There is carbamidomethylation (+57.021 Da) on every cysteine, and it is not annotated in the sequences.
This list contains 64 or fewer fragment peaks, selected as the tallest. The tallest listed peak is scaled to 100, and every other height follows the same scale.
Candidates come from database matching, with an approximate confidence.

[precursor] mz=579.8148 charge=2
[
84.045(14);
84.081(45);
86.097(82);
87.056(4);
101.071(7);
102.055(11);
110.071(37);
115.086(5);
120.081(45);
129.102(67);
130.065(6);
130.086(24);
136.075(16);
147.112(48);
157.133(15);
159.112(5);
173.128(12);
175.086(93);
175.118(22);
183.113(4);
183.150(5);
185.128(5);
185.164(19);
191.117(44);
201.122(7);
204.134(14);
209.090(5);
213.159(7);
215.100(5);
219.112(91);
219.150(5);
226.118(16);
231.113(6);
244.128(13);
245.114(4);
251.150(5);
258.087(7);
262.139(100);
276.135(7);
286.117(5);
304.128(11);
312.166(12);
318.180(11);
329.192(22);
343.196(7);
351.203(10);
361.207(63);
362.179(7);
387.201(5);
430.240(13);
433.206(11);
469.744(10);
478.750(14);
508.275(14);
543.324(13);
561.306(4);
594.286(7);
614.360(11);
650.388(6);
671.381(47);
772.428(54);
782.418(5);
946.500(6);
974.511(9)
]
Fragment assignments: imm L/I = 86.097, a2 = 157.133, y1 = 175.118, b2 = 185.128, y3-NH3 = 312.166, y3 = 329.192, internal-TGAL = 343.196, b3 = 387.201, y4 = 430.240, y9-H2O++ = 478.750, y5 = 543.324, y6 = 614.360, y7 = 671.381, y8 = 772.428, y9 = 974.511
Top hit: ALW(ox)TGALTPGR [fairly confident]
Modifications: oxidation on W3; Error: -3.7 ppm; Explained intensity: 25%; Cleavages seen: 8 of 10; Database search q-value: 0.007

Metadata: Cleavage enzyme: trypsin.